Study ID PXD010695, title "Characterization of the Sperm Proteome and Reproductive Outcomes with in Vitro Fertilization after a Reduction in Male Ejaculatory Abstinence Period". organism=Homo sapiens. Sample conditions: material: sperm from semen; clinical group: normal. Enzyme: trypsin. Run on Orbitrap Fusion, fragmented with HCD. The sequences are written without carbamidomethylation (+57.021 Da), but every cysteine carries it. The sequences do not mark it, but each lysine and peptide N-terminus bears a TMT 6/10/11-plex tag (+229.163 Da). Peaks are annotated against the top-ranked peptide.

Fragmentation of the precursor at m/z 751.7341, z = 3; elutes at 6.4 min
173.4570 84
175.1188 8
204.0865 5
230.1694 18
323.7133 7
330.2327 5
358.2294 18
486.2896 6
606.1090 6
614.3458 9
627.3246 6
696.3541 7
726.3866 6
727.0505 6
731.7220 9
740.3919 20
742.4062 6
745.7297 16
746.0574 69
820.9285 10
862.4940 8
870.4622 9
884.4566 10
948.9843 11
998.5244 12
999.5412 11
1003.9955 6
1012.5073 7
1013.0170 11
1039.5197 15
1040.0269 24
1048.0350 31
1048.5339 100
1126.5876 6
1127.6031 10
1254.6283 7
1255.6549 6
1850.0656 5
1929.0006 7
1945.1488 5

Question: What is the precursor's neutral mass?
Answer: In daltons, 2252.180, from (m/z − 1.00728) × 3.

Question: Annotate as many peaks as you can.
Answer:
y1 +R: 175.1188
y3^2+ +NK: 323.7133
y5 +SE: 862.4940
y6 +H: 999.5412
y7 +Q: 1127.6031
y8 +Q: 1255.6549
y12^2+: 884.4566
b1 +Q: 358.2294
b2 +Q: 486.2896
b3 +Q: 614.3458
b4 +Q: 742.4062
b5 +Q: 870.4622
b6 +Q: 998.5244
b7 +Q: 1126.5876
b8 +Q: 1254.6283
b9^2+ +H: 696.3541
b13^2+: 1040.0269
a1: 330.2327
p-H2O^3+: 745.7297
p-NH3^3+: 746.0574
intact tag: 230.1694

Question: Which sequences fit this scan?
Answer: QQQQQQQQHSENKR
Probability correct: 0.99

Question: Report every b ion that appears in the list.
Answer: b1, b2, b3, b4, b5, b6, b7, b8, b9 and b13.

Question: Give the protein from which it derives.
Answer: ATP-dependent RNA helicase DHX29 (DHX29, Q7Z478), residues 501 to 514.

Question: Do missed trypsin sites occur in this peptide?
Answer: Yes, 1; the enzyme did not cut after K13.